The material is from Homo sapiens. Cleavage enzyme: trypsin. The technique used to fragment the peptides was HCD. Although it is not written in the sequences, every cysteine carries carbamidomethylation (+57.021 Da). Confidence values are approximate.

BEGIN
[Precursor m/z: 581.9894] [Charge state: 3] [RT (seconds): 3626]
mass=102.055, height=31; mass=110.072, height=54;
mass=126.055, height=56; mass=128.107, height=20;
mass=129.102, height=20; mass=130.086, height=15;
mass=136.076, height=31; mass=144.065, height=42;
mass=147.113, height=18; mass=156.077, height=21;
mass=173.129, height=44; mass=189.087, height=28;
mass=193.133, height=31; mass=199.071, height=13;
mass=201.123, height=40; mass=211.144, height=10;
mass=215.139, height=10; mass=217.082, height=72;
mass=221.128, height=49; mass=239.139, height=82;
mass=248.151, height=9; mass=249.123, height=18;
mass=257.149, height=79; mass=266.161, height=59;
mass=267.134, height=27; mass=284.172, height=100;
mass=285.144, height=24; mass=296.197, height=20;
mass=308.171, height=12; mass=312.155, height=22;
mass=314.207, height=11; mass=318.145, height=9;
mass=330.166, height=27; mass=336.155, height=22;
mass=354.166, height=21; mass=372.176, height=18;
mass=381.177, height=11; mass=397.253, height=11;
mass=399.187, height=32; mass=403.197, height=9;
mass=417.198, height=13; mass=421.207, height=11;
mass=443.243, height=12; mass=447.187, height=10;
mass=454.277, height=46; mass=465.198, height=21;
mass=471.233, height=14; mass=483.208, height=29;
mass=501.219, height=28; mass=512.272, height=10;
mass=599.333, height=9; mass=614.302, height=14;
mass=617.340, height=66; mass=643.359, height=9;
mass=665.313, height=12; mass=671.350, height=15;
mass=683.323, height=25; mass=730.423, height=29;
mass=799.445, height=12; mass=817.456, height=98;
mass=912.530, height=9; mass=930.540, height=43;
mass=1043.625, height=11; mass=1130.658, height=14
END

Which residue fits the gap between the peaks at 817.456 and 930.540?
The spacing of 113.084 matches leucine or isoleucine (L/I), whose residue mass is 113.084.

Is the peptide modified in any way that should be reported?
Yes. What should be reported: acetylation on the N-terminus.

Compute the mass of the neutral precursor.
Neutral mass: 1742.946 Da; formula: (m/z − 1.00728) × 3.

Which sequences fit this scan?
* (+42.01)-ELSELSLLSLYGIHK (prob. 99%)

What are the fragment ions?
y(1) +K = 147.11, y(2) +H = 284.17, y(3) +I = 397.25, y(4) +G = 454.28, y(5) +Y = 617.34, y(6) +L = 730.42, y(7) +S = 817.46, y(8) +L = 930.54, y(9) +L = 1043.63, y(10) +S = 1130.66, b(2) +(+42.01)-EL = 285.14, b(3) +S = 372.18, b(4) +E = 501.22, b(5) +L = 614.30, y(1)-H2O = 129.10, y(1)-NH3 = 130.09, y(2)-H2O = 266.16, y(7)-H2O = 799.45, y(8)-H2O = 912.53, b(2)-H2O = 267.13, b(3)-H2O = 354.17, b(4)-H2O = 483.21, b(6)-H2O = 683.32, a(1) = 144.07, a(2) = 257.15, internal-LS-CO = 173.13, internal-SE-CO = 189.09, internal-SE-H2O = 199.07, internal-LS = 201.12, internal-SE = 217.08, internal-LSL-H2O = 296.20, internal-GIH = 308.17, internal-LSE-H2O = 312.16, internal-LSL = 314.21, internal-LSE = 330.17, internal-SELS = 417.20, internal-SLYG = 421.21, internal-YGIH = 471.23, imm E = 102.06, imm H = 110.07, imm Y = 136.08